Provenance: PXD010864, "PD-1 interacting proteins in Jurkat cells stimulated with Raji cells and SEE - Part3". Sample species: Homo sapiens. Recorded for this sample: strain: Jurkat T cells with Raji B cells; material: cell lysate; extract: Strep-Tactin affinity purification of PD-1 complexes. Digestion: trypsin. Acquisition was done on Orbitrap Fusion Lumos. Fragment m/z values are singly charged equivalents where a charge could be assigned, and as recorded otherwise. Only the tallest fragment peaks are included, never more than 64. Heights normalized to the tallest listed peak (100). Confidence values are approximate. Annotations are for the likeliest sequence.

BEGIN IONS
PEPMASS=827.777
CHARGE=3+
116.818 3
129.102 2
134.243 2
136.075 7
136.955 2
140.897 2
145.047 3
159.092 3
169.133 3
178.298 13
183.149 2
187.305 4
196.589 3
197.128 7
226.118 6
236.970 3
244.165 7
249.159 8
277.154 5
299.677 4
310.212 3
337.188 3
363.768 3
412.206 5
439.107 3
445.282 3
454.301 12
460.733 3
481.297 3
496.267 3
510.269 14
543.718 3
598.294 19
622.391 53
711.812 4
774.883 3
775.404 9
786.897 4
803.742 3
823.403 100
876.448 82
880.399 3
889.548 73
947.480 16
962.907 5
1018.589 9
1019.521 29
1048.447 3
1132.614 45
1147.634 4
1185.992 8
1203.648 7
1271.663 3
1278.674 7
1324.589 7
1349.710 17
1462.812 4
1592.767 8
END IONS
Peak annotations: 244.165: y_2; 454.301: y_4; 622.391: y_6; 889.548: y_9; 445.282: y_9^2; 1018.589: y_10; 1147.634: y_11; 1278.674: y_12; 1349.710: y_13; 598.294: b_5; 823.403: b_7; 412.206: b_7^2; 460.733: b_8^2; 1019.521: b_9; 510.269: b_9^2; 1132.614: b_10; 1203.648: b_11; 1592.767: b_14; 129.102: y_1-H2O; 169.133: int PV-CO; 197.128: int PV; 226.118: int PQ; 310.212: int PVI
Interpretation: (+57.02)-RSPEAPQPVIAMEEPAVPAPLPK (30%); alternatively RSPE(+57.02)APQPVIAMEEPAVPAPLPK (25%)
The peaks do not settle the modification site.
Measured neutral mass: 2480.309 Da